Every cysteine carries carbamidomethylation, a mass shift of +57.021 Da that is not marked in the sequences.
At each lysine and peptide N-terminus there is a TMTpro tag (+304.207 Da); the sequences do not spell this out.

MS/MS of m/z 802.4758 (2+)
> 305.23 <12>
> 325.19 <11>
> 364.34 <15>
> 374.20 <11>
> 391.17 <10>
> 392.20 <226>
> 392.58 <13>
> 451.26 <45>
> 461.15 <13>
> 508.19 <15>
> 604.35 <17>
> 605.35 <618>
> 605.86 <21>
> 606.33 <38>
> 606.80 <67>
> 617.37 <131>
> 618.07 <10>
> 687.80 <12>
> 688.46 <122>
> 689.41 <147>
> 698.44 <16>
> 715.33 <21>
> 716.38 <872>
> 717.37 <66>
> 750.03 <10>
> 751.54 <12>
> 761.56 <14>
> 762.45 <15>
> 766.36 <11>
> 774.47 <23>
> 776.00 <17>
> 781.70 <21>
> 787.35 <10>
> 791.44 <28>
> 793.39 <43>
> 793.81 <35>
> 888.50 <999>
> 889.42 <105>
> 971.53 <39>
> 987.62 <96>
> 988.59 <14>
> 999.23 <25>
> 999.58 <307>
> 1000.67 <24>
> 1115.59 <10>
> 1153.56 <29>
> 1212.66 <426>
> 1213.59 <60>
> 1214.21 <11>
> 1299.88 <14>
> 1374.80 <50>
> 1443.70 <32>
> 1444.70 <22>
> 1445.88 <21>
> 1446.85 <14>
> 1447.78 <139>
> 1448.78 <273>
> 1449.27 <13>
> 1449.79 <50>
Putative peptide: SPQVPWPGK - high, 99%
Formula: C63[13C]14H120N14[15N]4O18
Calculated monoisotopic mass: 1602.9379 Da
Precursor mass error: -0.5 ppm
Backbone bonds with an ion: 6 of 8
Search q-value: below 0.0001
Protein match: beta-N-acetylhexosaminidase (KY5_2925c, A0A291Q8Z3)
Neutral mass: 1602.937 Da
Residues the ladder does not order: P2-Q3, P7-G8
Peak annotations: 392.20 = b1; 451.26 = y1; 605.35 = y3; 606.80 = y8²⁺; 617.37 = b3; 688.46 = a4; 716.38 = b4; 717.37 = b4 iso1; 774.47 = y4-NH3; 791.44 = y4; 793.39 = precursor-H2O²⁺; 888.50 = y5; 889.42 = y5 iso1; 971.53 = a6; 987.62 = y6; 988.59 = y6 iso1; 999.58 = b6; 1000.67 = b6 iso1; 1153.56 = b8; 1212.66 = y8; 1213.59 = y8 iso1

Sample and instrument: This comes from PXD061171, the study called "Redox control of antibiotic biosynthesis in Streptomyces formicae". The sample under study is from Streptomyces formicae. Proteolysis was carried out with trypsin. Run on Orbitrap Eclipse, fragmented with CID. Fragment tolerance: 0.5 m/z.